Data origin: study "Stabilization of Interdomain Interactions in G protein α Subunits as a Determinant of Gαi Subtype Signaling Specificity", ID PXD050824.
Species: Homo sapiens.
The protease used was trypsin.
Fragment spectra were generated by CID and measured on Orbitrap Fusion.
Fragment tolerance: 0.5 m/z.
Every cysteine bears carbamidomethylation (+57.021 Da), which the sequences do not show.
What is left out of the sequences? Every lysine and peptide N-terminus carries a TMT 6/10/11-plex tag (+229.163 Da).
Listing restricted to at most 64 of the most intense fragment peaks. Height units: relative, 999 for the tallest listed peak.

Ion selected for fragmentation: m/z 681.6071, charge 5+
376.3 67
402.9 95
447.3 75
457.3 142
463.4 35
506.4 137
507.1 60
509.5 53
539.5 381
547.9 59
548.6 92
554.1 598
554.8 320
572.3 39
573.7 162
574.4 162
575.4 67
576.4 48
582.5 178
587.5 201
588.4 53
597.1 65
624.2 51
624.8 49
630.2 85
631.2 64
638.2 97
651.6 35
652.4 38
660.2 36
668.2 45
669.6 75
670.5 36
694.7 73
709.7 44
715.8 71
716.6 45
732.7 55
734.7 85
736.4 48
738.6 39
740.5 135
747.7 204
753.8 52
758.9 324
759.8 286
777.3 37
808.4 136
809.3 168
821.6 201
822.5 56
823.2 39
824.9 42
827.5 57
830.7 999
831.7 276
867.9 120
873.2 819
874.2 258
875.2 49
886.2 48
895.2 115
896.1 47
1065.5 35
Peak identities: 830.7 y11++ | 873.2 b12++ | 554.1 y11+++ | 758.9 b10++ | 821.6 y11-H2O++ | 587.5 b7++ | 808.4 b11++ | 895.2 y12++ | 638.2 b8++ | 402.9 y3++ | 630.2 y13+++ or y7++ | 447.3 y2+ | 376.3 y1+
Proposed peptide: TLTGKTITLEVEPSDTIENVKAK
P(correct): 99%
Not ruled out: -
Mods: only the fixed ones; Formula: C140[13C]16H267N31[15N]4O47; Mass error: -0.2 ppm; Cleavages seen: 8 of 22; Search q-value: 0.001; Precursor neutral mass: 3402.999 Da; Order not fixed by the main ion series: T1-I7, L9-E10, P13-V20